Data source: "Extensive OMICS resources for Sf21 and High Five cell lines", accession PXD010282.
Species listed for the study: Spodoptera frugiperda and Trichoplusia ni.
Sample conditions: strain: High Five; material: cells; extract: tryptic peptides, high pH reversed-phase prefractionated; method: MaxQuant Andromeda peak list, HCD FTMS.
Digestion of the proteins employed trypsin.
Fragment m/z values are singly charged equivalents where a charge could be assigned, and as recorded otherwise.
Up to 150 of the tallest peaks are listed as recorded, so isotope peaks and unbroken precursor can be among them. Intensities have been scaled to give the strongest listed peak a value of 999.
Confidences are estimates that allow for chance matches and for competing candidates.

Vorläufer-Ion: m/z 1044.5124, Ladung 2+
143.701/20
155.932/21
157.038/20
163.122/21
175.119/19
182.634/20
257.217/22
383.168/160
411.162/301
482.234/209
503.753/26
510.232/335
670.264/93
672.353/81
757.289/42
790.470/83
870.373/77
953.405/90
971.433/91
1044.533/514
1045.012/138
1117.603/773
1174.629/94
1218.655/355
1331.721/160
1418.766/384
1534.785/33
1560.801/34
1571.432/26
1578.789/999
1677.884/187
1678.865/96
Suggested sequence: GTDHVC(cam)SLTPTEFQQLVR (high, 90%)
Elemental formula: C89H142N26O30S | Explained intensity: 79% | Bonds covered: 8 of 17 | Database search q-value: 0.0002 | Residues the ladder does not order: G1-H4, P10-E12, F13-V17
What each peak is: {"175.12": "y1", "383.17": "a4", "411.16": "b4", "482.23": "a5", "510.23": "b5", "670.26": "b6", "757.29": "b7", "790.47": "y6", "870.37": "b8", "953.41": "b9-H2O", "971.43": "b9", "1117.60": "y9", "1218.66": "y10", "1331.72": "y11", "1418.77": "y12", "1560.80": "y13-H2O", "1578.79": "y13", "1677.88": "y14"}